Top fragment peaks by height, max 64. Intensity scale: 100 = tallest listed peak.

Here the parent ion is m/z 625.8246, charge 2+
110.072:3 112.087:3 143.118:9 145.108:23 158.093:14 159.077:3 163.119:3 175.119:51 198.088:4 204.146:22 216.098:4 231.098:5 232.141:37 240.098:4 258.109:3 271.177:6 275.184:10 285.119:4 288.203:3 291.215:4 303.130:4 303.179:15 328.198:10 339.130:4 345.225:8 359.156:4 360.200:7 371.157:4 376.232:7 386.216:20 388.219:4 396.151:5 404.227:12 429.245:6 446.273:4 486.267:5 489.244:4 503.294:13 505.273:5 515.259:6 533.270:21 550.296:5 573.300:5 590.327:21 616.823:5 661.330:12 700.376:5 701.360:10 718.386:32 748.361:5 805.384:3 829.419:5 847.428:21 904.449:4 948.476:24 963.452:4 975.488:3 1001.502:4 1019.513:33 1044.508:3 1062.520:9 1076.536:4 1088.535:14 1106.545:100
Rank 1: (+144.10)-SATEQSGTGIR [very high, 99%]
Modified residues: an iTRAQ 4-plex tag on the N-terminus | Formula: C47[13C]3H87N16[15N]O20 | Calculated monoisotopic mass: 1249.6384 Da | Precursor error: -3.0 ppm | Residues whose order the peaks leave open: none
Interpreted peaks:
R-NH3 immonium	112.087
tag ion	145.108
y1-NH3	158.093
internal GT	159.077
y1	175.119
internal QS-H2O	198.088
a1	204.146
internal QS	216.098
internal TE	231.098
b1	232.141
internal EQ-H2O	240.098
internal EQ	258.109
y2-NH3	271.177
a2	275.184
y2	288.203
internal SGTG	303.130
b2	303.179
y3-NH3	328.198
y3	345.225
internal TEQ	359.156
a3	376.232
b3-H2O	386.216
b3	404.227
y4-NH3	429.245
y4	446.273
y5-NH3	486.267
y5	503.294
a4	505.273
b4-H2O	515.259
b4	533.270
y6-NH3	573.300
y6	590.327
p-H2O^2	616.823
b5	661.330
y7-H2O	700.376
y7-NH3	701.360
y7	718.386
b6	748.361
b7	805.384
y8-H2O	829.419
y8	847.428
y9	948.476
b9	963.452
y10-H2O	1001.502
y10	1019.513
b10	1076.536

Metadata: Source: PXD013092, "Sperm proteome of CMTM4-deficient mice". The sample was taken from Mus musculus. The protein sample was treated with trypsin for digestion. Mass spectrometer used: Q Exactive.